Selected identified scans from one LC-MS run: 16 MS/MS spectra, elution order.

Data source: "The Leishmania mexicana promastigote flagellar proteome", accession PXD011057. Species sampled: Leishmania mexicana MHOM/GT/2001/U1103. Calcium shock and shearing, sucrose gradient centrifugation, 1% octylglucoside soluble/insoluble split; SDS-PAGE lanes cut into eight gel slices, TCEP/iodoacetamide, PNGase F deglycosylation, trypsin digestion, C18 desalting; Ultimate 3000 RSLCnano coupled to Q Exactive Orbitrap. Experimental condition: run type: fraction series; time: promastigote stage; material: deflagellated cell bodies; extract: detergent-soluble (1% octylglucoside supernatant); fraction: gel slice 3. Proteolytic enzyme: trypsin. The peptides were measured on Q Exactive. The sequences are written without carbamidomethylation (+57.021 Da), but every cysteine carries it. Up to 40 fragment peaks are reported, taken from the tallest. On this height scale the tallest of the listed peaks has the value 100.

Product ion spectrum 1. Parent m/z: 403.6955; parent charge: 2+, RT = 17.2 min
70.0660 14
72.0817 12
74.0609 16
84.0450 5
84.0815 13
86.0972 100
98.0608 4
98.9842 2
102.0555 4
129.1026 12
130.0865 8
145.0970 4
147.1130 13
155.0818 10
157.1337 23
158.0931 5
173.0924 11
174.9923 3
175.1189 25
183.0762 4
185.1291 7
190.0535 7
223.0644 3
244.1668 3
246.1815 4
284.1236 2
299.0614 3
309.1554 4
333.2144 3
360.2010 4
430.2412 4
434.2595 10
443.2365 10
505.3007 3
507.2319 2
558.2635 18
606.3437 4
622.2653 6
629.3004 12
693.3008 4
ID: LADM(+15.99)ANR
Estimated confidence: 99%
Annotation:
- 86.0972: imm L/I
- 157.1337: a2
- 158.0931: y1-NH3
- 175.1189: y1
- 185.1291: b2
- 360.2010: y3
- 443.2365: y4-CH4SO
- 507.2319: y4
- 558.2635: y5-CH4SO
- 622.2653: y5
- 629.3004: y6-CH4SO
- 693.3008: y6

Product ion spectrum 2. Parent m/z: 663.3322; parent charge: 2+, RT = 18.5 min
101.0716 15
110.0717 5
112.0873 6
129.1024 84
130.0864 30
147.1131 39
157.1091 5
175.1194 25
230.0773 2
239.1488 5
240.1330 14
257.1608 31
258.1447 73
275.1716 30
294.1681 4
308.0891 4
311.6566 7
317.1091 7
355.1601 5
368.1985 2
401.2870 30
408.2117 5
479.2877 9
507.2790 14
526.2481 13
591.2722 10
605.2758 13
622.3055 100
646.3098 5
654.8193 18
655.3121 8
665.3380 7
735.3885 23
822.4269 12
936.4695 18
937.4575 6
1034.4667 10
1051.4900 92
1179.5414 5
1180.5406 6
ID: RHNVDISNDQK
Estimated confidence: 99%
Annotation:
- 101.0716: imm Q
- 110.0717: imm H
- 112.0873: imm R-NH3
- 129.1024: y1-H2O
- 130.0864: y1-NH3
- 147.1131: y1
- 230.0773: internal ND
- 257.1608: y2-H2O
- 258.1447: y2-NH3
- 275.1716: y2
- 294.1681: b2
- 311.6566: b5 2+
- 317.1091: internal SND
- 368.1985: b6 2+
- 408.2117: b3
- 479.2877: a4
- 507.2790: b4
- 526.2481: b9 2+
- 591.2722: y5
- 605.2758: b5-NH3
- 622.3055: b5
- 654.8193: precursor-NH3 2+
- 735.3885: b6
- 822.4269: b7
- 936.4695: b8
- 1034.4667: b9-NH3
- 1051.4900: b9
- 1179.5414: b10
- 1180.5406: b10 isotope

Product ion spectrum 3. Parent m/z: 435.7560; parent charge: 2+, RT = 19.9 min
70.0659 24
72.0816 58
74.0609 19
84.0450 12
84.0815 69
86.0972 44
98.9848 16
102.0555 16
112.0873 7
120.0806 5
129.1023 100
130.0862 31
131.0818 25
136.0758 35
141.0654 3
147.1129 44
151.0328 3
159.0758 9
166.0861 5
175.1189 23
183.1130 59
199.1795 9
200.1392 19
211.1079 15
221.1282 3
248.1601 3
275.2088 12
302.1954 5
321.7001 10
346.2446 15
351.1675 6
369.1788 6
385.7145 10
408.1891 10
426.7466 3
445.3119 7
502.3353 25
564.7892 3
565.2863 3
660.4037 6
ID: (-17.03)-QVGTGVAKK
Estimated confidence: 99%
Annotation:
- 72.0816: imm V
- 74.0609: imm T
- 84.0450: a1
- 84.0815: imm K-NH3
- 129.1023: y1-H2O
- 130.0862: y1-NH3
- 131.0818: internal GT-CO
- 141.0654: internal GT-H2O
- 147.1129: y1
- 159.0758: internal GT
- 183.1130: a2
- 200.1392: internal AK
- 211.1079: b2
- 275.2088: y2
- 302.1954: y6 2+
- 321.7001: y7-H2O 2+
- 346.2446: y3
- 351.1675: b4-H2O
- 369.1788: b4
- 408.1891: b5-H2O
- 426.7466: precursor-H2O 2+
- 445.3119: y4
- 502.3353: y5
- 660.4037: y7

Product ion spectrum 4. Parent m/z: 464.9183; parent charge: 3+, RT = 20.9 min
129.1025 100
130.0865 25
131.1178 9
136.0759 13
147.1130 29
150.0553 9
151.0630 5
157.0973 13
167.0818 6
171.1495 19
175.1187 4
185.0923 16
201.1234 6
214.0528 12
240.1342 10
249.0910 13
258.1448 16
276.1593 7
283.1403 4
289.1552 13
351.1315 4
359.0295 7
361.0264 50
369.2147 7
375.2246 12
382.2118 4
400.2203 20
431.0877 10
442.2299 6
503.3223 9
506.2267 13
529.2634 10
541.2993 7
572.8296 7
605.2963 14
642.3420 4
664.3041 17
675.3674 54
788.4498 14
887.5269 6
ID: TM(+15.99)KEVLGDKVEK
Estimated confidence: 99%
Annotation:
- 129.1025: y1-H2O
- 130.0865: y1-NH3
- 147.1130: y1
- 185.0923: b2-CH4SO
- 249.0910: b2
- 258.1448: y2-H2O
- 276.1593: y2
- 375.2246: y3
- 400.2203: internal GDKV
- 442.2299: b4-CH4SO
- 503.3223: y4
- 506.2267: b4
- 541.2993: b5-CH4SO
- 572.8296: y10 2+
- 605.2963: b5
- 675.3674: y6
- 788.4498: y7
- 887.5269: y8

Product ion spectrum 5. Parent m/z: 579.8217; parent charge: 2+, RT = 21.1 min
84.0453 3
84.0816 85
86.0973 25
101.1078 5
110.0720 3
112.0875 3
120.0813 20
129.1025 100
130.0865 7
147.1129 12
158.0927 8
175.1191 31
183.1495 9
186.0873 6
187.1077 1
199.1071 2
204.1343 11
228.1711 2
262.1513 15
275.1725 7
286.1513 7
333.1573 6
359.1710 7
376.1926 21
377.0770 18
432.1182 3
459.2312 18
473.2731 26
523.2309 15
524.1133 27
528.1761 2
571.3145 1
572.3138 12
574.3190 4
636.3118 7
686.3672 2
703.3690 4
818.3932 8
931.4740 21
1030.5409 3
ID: KVLDETPTAGK
Estimated confidence: 99%
Annotation:
- 84.0453: imm E-H2O
- 84.0816: imm K-NH3
- 86.0973: imm L/I
- 101.1078: a1
- 129.1025: y1-H2O
- 130.0865: y1-NH3
- 147.1129: y1
- 187.1077: y2-NH3
- 204.1343: y2
- 228.1711: b2
- 275.1725: y3
- 473.2731: y5
- 571.3145: precursor-NH3 2+
- 574.3190: y6
- 686.3672: b6
- 703.3690: y7
- 818.3932: y8
- 931.4740: y9
- 1030.5409: y10

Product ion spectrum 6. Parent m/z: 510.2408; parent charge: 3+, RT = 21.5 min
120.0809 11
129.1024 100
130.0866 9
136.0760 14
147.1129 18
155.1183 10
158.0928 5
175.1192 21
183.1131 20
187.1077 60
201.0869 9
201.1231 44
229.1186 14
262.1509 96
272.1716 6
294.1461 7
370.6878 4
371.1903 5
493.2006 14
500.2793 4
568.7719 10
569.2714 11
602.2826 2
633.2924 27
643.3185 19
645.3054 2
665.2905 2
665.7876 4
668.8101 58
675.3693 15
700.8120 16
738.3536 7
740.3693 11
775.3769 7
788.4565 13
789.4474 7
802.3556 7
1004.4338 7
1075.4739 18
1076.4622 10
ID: KAEVEM(+15.99)YERDSR
Estimated confidence: 90%
Annotation:
- 136.0760: imm Y
- 158.0928: y1-NH3
- 175.1192: y1
- 183.1131: b2-NH3
- 262.1509: y2
- 633.2924: y10-CH4SO 2+
- 645.3054: y5-NH3
- 665.2905: y10 2+
- 668.8101: y11-CH4SO 2+
- 700.8120: y11 2+

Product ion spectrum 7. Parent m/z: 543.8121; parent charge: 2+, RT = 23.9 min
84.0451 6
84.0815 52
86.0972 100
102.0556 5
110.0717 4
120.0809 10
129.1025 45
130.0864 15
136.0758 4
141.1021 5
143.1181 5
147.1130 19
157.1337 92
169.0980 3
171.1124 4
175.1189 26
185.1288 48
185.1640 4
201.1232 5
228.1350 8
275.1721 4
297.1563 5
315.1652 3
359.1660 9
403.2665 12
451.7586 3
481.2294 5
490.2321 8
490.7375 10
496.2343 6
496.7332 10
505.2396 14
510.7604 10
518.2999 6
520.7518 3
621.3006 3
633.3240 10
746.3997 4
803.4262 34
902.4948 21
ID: AIVGLDDKGAK
Estimated confidence: 99%
Annotation:
- 84.0815: imm K-NH3
- 86.0972: imm L/I
- 129.1025: y1-H2O
- 130.0864: y1-NH3
- 143.1181: internal GL-CO
- 147.1130: y1
- 157.1337: a2
- 171.1124: internal GL
- 185.1288: b2
- 201.1232: y2-NH3
- 275.1721: y3
- 403.2665: y4
- 633.3240: y6
- 746.3997: y7
- 803.4262: y8
- 902.4948: y9

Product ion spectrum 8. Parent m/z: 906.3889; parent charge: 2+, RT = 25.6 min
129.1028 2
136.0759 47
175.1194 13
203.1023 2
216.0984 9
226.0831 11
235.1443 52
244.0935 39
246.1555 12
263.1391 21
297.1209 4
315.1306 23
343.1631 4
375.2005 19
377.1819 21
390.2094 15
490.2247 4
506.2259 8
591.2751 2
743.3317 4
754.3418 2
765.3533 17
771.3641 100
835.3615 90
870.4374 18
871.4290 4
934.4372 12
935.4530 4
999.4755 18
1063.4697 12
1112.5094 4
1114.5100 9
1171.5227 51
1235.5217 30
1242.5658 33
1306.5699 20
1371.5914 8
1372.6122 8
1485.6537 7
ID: YVNEAGDEVPM(+15.99)TDEAR
Estimated confidence: 99%
Annotation:
- 136.0759: imm Y
- 175.1194: y1
- 216.0984: internal NE-CO
- 226.0831: internal NE-H2O
- 235.1443: a2
- 244.0935: internal NE
- 246.1555: y2
- 263.1391: b2
- 297.1209: internal NEA-H2O
- 315.1306: internal NEA
- 343.1631: internal VNE
- 375.2005: y3
- 377.1819: b3
- 490.2247: y4
- 506.2259: b4
- 591.2751: y5
- 771.3641: y7-CH4SO
- 835.3615: y7
- 870.4374: y8-CH4SO
- 934.4372: y8
- 999.4755: y9-CH4SO
- 1063.4697: y9
- 1171.5227: y11-CH4SO
- 1235.5217: y11
- 1242.5658: y12-CH4SO
- 1306.5699: y12
- 1485.6537: y14-CH4SO

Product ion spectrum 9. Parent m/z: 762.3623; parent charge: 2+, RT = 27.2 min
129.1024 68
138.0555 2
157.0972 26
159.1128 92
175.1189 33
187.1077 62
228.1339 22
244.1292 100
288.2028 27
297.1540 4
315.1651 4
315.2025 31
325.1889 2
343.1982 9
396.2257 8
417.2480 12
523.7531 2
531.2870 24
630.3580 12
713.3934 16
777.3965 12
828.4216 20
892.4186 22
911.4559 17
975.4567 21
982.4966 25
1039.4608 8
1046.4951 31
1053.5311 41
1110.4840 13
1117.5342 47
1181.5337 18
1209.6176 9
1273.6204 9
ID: SVGVAAM(+15.99)DM(+15.99)VNEIR
Estimated confidence: 99%
Annotation:
- 129.1024: internal VG-CO
- 157.0972: internal VG
- 159.1128: a2
- 175.1189: y1
- 187.1077: b2
- 228.1339: internal GVA
- 244.1292: b3
- 288.2028: y2
- 315.2025: a4
- 325.1889: b4-H2O
- 343.1982: b4
- 396.2257: b5-H2O
- 417.2480: y3
- 531.2870: y4
- 630.3580: y5
- 713.3934: y6-CH4SO
- 777.3965: y6
- 828.4216: y7-CH4SO
- 892.4186: y7
- 975.4567: y8-CH4SO
- 1039.4608: y8
- 1046.4951: y9-CH4SO
- 1110.4840: y9
- 1117.5342: y10-CH4SO
- 1181.5337: y10
- 1273.6204: y12-CH4SO

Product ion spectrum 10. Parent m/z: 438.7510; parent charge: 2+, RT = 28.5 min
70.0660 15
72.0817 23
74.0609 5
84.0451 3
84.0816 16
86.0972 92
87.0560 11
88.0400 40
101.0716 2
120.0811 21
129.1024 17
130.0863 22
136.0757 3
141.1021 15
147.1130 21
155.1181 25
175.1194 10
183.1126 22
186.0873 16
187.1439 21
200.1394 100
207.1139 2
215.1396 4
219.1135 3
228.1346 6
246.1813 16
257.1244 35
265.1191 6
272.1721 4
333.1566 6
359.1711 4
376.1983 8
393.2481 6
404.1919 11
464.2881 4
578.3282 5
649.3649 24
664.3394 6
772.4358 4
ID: NIANAFVK
Estimated confidence: 99%
Annotation:
- 72.0817: imm V
- 84.0816: imm K-NH3
- 86.0972: imm L/I
- 87.0560: a1
- 120.0811: imm F
- 129.1024: y1-H2O
- 130.0863: y1-NH3
- 147.1130: y1
- 186.0873: internal AN
- 200.1394: a2
- 219.1135: internal AF
- 228.1346: b2
- 246.1813: y2
- 257.1244: internal ANA
- 333.1566: internal NAF
- 393.2481: y3
- 404.1919: internal ANAF
- 464.2881: y4
- 578.3282: y5
- 649.3649: y6

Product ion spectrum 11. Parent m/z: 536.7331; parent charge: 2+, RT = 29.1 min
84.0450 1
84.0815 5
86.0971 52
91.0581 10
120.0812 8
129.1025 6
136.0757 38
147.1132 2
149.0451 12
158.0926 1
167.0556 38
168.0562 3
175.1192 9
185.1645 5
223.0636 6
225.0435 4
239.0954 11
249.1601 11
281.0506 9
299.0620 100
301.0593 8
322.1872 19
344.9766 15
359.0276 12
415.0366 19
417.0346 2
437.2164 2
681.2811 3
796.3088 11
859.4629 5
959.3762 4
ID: LYDEDDFR
Estimated confidence: 99%
Annotation:
- 84.0450: imm E-H2O
- 86.0971: imm L/I
- 120.0812: imm F
- 136.0757: imm Y
- 158.0926: y1-NH3
- 175.1192: y1
- 249.1601: a2
- 322.1872: y2
- 437.2164: y3
- 681.2811: y5
- 796.3088: y6
- 959.3762: y7

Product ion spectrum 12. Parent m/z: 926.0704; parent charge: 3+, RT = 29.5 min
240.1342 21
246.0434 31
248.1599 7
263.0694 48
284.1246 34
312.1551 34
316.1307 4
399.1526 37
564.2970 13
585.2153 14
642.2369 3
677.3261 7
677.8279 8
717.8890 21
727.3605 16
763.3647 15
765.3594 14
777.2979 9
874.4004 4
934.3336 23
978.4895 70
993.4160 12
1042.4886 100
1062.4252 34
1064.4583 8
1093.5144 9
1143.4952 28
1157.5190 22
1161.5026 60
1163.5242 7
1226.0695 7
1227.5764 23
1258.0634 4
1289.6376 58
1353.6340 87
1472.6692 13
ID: DM(+15.99)PADDGEGYEKVPVDPAM(+15.99)YNTTTK
Estimated confidence: 90%
Annotation:
- 248.1599: y2
- 263.0694: b2
- 284.1246: internal PAD
- 312.1551: internal PVD
- 316.1307: internal M(+15.99)PA
- 399.1526: internal PADD
- 564.2970: y5
- 585.2153: internal PADDGE
- 677.3261: y12 2+
- 677.8279: y12 2+ isotope
- 727.3605: y6
- 874.4004: y7
- 978.4895: y9-CH4SO
- 1042.4886: y9
- 1093.5144: y10-CH4SO
- 1157.5190: y10
- 1289.6376: y12-CH4SO
- 1353.6340: y12

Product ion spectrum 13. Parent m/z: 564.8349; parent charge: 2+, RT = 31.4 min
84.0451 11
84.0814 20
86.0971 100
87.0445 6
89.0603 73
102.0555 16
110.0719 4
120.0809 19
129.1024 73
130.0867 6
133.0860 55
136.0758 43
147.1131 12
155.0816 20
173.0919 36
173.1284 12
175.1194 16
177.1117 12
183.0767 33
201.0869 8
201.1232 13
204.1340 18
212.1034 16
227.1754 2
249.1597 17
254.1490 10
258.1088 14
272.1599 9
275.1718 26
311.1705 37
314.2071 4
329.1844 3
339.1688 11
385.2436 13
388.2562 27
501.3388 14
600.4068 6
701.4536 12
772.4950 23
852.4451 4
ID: EAGVATVILAGK
Estimated confidence: 99%
Annotation:
- 84.0451: imm E-H2O
- 84.0814: imm K-NH3
- 86.0971: imm L/I
- 102.0555: a1
- 129.1024: y1-H2O
- 130.0867: y1-NH3
- 147.1131: y1
- 173.0919: a2
- 173.1284: internal TV-CO
- 183.0767: b2-H2O
- 201.0869: b2
- 201.1232: internal TV
- 204.1340: y2
- 227.1754: internal IL
- 254.1490: internal VAT-H2O
- 258.1088: b3
- 272.1599: internal VAT
- 275.1718: y3
- 314.2071: internal TVI
- 329.1844: internal GVAT
- 339.1688: b4-H2O
- 385.2436: internal ATVI
- 388.2562: y4
- 501.3388: y5
- 600.4068: y6
- 701.4536: y7
- 772.4950: y8

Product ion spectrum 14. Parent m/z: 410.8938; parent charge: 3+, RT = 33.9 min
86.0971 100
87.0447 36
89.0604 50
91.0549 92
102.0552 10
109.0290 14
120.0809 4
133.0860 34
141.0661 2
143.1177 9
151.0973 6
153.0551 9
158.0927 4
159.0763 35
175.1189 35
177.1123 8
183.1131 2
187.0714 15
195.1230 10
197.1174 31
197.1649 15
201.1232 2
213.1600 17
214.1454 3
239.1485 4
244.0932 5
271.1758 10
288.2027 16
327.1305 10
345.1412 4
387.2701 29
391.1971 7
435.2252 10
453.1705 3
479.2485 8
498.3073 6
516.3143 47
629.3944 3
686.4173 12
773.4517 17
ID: DAGTISGLEVLR
Estimated confidence: 99%
Annotation:
- 86.0971: imm L/I
- 102.0552: imm E
- 158.0927: y1-NH3
- 159.0763: a2
- 175.1189: y1
- 183.1131: internal IS-H2O
- 187.0714: b2
- 201.1232: internal IS
- 213.1600: internal VL
- 244.0932: b3
- 271.1758: y2-NH3
- 288.2027: y2
- 327.1305: b4-H2O
- 345.1412: b4
- 387.2701: y3
- 498.3073: y4-H2O
- 516.3143: y4
- 629.3944: y5
- 686.4173: y6
- 773.4517: y7

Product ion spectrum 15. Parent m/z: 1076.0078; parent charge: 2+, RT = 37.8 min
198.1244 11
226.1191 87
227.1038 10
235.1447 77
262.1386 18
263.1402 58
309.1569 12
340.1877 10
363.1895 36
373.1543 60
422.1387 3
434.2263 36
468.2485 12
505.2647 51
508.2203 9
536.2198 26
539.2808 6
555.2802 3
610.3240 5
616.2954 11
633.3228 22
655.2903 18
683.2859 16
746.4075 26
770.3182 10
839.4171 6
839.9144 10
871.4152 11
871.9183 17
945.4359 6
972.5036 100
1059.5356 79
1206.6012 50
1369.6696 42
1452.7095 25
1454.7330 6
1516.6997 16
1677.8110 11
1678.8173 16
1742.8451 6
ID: YVFPQM(+15.99)YFSPELQAATDK
Estimated confidence: 99%
Annotation:
- 198.1244: internal PQ-CO
- 226.1191: internal PQ
- 227.1038: internal PE
- 235.1447: a2
- 262.1386: y2
- 263.1402: b2
- 340.1877: internal PEL
- 363.1895: y3
- 373.1543: internal PQM(+15.99)
- 434.2263: y4
- 468.2485: internal PELQ
- 505.2647: y5
- 536.2198: internal PQM(+15.99)Y
- 539.2808: internal PELQA
- 610.3240: internal PELQAA
- 616.2954: y6-NH3
- 633.3228: y6
- 683.2859: internal PQM(+15.99)YF
- 746.4075: y7
- 770.3182: internal PQM(+15.99)YFS
- 839.4171: y15-CH4SO 2+
- 839.9144: y15-CH4SO 2+ isotope
- 871.4152: y15 2+
- 871.9183: y15 2+ isotope
- 972.5036: y9
- 1059.5356: y10
- 1206.6012: y11
- 1369.6696: y12
- 1452.7095: y13-CH4SO
- 1516.6997: y13
- 1677.8110: y15-CH4SO
- 1678.8173: y15-CH4SO isotope

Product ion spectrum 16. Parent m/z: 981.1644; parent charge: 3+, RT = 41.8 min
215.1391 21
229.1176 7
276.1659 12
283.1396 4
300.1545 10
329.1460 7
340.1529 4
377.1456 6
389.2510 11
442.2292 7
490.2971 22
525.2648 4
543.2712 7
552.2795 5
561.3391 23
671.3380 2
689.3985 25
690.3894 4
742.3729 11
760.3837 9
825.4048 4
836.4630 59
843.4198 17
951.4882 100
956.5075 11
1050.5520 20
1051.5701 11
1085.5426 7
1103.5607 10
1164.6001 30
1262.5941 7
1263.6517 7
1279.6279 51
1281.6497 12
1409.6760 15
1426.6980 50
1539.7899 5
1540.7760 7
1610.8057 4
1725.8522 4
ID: TLSSATQATIEIDALFDNVDFQATITR
Estimated confidence: 99%
Annotation:
- 215.1391: b2
- 229.1176: internal ID
- 276.1659: y2
- 300.1545: internal IDA
- 329.1460: internal DNV
- 377.1456: internal FDN
- 389.2510: y3
- 442.2292: b5-H2O
- 490.2971: y4
- 543.2712: b6-H2O
- 561.3391: y5
- 671.3380: b7-H2O
- 689.3985: y6
- 742.3729: b8-H2O
- 760.3837: b8
- 836.4630: y7
- 843.4198: b9-H2O
- 951.4882: y8
- 956.5075: b10-H2O
- 1050.5520: y9
- 1085.5426: b11-H2O
- 1103.5607: b11
- 1164.6001: y10
- 1262.5941: y11-NH3
- 1279.6279: y11
- 1409.6760: y12-NH3
- 1426.6980: y12
- 1539.7899: y13
- 1610.8057: y14
- 1725.8522: y15